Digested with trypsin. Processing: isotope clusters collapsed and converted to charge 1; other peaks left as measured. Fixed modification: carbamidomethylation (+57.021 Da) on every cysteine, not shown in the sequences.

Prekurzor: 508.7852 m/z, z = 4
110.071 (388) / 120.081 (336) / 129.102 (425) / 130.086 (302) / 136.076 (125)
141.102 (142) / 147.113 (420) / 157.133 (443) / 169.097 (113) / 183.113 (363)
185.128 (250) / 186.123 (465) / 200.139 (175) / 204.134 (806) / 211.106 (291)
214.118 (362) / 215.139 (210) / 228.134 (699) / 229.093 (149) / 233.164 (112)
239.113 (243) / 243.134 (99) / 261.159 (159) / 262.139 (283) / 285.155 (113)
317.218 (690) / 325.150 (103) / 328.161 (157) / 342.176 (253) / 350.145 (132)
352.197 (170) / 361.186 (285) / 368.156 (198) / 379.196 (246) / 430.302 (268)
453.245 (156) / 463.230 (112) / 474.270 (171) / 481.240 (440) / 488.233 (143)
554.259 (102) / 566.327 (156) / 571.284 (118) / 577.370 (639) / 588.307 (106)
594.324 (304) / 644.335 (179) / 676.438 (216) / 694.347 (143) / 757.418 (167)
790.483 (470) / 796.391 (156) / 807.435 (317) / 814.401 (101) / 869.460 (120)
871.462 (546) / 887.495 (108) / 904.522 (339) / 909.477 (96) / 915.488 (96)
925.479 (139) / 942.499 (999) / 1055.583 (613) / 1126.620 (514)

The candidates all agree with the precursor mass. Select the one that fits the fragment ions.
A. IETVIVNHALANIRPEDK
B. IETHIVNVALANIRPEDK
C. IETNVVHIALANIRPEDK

IETHIVNVALANIRPEDK (B). The b and y ion matches total 10 for A, 13 for B and 10 for C.

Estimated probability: 0.99
Annotated peaks: 110.071 immonium H | 129.102 y1-H2O+ | 130.086 y1-NH3+ | 147.113 y1+ | 215.139 a2+ | 243.134 b2+ | 262.139 y2+ | 285.155 int(NVA) | 350.145 int(ETH-H2O) | 352.197 int(THI) | 368.156 int(ETH) | 453.245 a4+ | 463.230 b4-H2O+ | 481.240 b4+ | 488.233 y4+ | 566.327 a5+ | 594.324 b5+ | 644.335 y5+ | 757.418 y6+ | 807.435 b7+ | 871.462 y7+ | 925.479 y8-NH3+ | 942.499 y8+ | 1055.583 y9+ | 1126.620 y10+